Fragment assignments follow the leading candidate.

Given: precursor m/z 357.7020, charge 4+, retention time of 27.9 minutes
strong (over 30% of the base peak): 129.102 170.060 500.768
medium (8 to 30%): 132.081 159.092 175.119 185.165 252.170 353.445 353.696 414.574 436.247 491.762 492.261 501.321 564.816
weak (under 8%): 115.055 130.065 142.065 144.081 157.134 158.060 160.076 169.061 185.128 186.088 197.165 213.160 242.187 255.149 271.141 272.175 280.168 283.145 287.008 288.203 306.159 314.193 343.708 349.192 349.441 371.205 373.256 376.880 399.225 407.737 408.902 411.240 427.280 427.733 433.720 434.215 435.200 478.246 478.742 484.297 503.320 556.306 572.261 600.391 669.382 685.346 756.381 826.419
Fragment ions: 175.119 = y1, 343.708 = y5^2+, 407.737 = y6^2+, 436.247 = y7^2+, 500.768 = y8^2+, 564.816 = y9^2+, 376.880 = y9^3+, 414.574 = y10^3+, 314.193 = y2-17, 427.280 = y3-17, 669.382 = y5-17, 399.225 = y6-17^2+, 427.733 = y7-17^2+, 491.762 = y8-18^2+, 556.306 = y9-17^2+, 411.240 = b3-17, 272.175 = a2, 353.445 = prec-17^4+, 186.088 = internal-GQ, 242.187 = internal-LK, 159.092 = W immonium, 353.696 = prec-17^4+ iso1, 492.261 = y8-18^2+ iso1
Possible sequences:
1. WLKEGQNQLRR	almost certain
Elemental formula: C62H102N22O17
Calculated monoisotopic mass: 1426.7793 Da
Error: -0.3 ppm
Share of listed intensity explained: 44%
Source protein: Amyloid beta precursor protein binding family B member 1 (APBB1, O00213)
Taxon: Homo sapiens
Residues the ladder does not order: N7-R10

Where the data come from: The sample under study is from Homo sapiens. Digest: trypsin. Fragmentation type: HCD.